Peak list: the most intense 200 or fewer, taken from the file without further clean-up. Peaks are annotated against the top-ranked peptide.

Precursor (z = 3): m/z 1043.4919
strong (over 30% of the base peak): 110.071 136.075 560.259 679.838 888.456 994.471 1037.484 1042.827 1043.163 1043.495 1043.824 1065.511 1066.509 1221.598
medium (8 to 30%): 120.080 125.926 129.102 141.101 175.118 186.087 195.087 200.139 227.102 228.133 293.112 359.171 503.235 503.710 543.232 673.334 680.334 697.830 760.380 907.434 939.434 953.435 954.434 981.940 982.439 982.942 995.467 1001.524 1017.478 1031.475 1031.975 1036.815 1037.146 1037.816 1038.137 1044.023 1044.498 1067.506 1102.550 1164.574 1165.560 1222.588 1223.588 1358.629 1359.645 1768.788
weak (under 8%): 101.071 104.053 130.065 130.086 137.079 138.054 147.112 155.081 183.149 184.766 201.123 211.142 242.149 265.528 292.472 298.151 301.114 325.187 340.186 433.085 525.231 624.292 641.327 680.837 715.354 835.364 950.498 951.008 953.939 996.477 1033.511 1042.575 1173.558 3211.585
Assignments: y1 at 175.118, y4 at 503.235, y5 at 560.259, y6 at 673.334, y7 at 760.380, y8 at 907.434, y9 at 994.471, y10 at 1065.511, y11 at 1164.574, y12 at 1221.598, y13²⁺ at 679.838, y14²⁺ at 715.354, y3-NH3²⁺ at 195.087, y5-NH3 at 543.232, parent³⁺ at 1043.495, int. GP at 155.081, int. PL-CO at 183.149, int. SL at 201.123, int. PL at 211.142, int. GGI at 228.133, int. GLA at 242.149, imm H at 110.071, imm F at 120.080, y13²⁺+i at 680.334, y13²⁺+2i at 680.837, y9+i at 995.467, y9+2i at 996.477, parent³⁺+i at 1043.824, y10+i at 1066.509, y10+2i at 1067.506
Call: RGGICNGDGGTPLVCEGLAHGVASFSLGPC[Propionamide]GR, uncertain, 40%
Precursor neutral mass: 3127.454 Da

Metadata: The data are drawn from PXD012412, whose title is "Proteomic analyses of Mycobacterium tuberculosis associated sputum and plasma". Species listed for the study: Mycobacterium tuberculosis and Homo sapiens. Proteomic survey of sputum and blood plasma from people with active tuberculosis, latent tuberculosis and healthy individuals, aiming to find biomarkers that distinguish infection outcomes. Conditions of this sample: extract: FASP tryptic digest. Peptides were produced with trypsin as the protease. Recorded with HCD fragmentation (instrument: Q Exactive).